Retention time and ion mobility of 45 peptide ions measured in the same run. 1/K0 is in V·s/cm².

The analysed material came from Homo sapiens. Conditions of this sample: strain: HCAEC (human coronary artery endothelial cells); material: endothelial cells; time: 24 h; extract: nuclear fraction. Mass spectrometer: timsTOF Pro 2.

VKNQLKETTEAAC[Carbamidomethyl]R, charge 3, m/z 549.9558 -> 1/K0 0.824, RT 7.9 min
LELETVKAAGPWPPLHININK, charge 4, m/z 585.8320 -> 1/K0 0.835, RT 38.1 min
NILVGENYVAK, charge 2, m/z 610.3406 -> 1/K0 0.951, RT 23.9 min
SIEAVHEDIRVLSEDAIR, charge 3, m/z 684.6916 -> 1/K0 0.910, RT 32.6 min
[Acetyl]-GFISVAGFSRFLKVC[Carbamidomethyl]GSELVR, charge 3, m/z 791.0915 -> 1/K0 0.906, RT 47.6 min
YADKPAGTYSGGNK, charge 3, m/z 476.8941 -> 1/K0 0.770, RT 18.0 min
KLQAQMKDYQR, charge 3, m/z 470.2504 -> 1/K0 0.759, RT 8.1 min
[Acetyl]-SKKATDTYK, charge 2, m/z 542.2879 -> 1/K0 0.870, RT 7.5 min
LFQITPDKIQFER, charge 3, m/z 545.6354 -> 1/K0 0.819, RT 35.6 min
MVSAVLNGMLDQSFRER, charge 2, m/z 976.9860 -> 1/K0 1.229, RT 39.3 min
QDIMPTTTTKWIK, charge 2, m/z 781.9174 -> 1/K0 1.124, RT 34.4 min
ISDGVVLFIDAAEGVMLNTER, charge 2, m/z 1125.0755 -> 1/K0 1.243, RT 53.8 min
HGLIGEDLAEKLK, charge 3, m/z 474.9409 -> 1/K0 0.810, RT 24.5 min
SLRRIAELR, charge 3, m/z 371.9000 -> 1/K0 0.685, RT 8.9 min
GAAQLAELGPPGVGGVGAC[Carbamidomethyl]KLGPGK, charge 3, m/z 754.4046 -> 1/K0 0.985, RT 42.8 min
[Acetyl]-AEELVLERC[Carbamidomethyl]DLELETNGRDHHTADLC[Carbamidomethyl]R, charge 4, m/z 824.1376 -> 1/K0 0.953, RT 33.2 min
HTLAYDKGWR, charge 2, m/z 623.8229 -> 1/K0 0.952, RT 10.7 min
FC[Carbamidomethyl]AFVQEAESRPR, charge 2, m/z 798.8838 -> 1/K0 1.047, RT 19.1 min
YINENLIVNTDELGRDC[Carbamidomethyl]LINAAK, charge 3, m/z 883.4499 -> 1/K0 1.051, RT 41.3 min
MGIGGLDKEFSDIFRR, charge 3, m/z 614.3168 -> 1/K0 0.878, RT 42.0 min
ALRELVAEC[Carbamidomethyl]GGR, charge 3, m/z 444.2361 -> 1/K0 0.751, RT 14.0 min
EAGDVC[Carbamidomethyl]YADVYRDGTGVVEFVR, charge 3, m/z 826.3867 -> 1/K0 0.944, RT 39.3 min
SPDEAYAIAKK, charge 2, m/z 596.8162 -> 1/K0 0.904, RT 10.2 min
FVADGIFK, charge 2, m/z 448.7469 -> 1/K0 0.779, RT 28.9 min
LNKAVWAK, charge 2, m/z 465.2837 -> 1/K0 0.818, RT 9.3 min
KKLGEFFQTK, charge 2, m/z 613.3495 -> 1/K0 0.936, RT 13.0 min
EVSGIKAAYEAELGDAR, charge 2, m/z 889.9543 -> 1/K0 1.134, RT 24.6 min
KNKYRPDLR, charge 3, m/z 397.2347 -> 1/K0 0.721, RT 7.0 min
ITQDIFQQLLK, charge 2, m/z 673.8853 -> 1/K0 0.978, RT 44.6 min
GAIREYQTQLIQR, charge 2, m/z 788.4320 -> 1/K0 1.040, RT 17.5 min
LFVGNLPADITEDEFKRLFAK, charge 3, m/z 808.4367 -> 1/K0 1.003, RT 49.7 min
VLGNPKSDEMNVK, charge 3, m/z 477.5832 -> 1/K0 0.798, RT 11.5 min
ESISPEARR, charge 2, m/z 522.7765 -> 1/K0 0.849, RT 9.9 min
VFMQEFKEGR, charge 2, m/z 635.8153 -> 1/K0 0.964, RT 17.1 min
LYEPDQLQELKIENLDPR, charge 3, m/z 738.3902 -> 1/K0 0.973, RT 39.1 min
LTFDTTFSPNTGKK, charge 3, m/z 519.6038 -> 1/K0 0.795, RT 23.5 min
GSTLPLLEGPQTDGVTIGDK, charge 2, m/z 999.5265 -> 1/K0 1.163, RT 44.5 min
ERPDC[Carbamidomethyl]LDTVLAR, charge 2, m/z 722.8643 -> 1/K0 0.990, RT 21.4 min
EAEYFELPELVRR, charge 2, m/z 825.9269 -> 1/K0 1.097, RT 39.1 min
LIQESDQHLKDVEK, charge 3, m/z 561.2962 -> 1/K0 0.845, RT 11.7 min
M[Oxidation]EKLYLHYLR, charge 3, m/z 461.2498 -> 1/K0 0.771, RT 20.8 min
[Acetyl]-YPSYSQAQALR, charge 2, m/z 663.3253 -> 1/K0 0.940, RT 14.0 min
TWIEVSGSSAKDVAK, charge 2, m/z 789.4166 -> 1/K0 1.099, RT 19.6 min
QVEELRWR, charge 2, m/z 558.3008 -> 1/K0 0.894, RT 15.5 min
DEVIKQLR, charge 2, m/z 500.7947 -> 1/K0 0.852, RT 12.4 min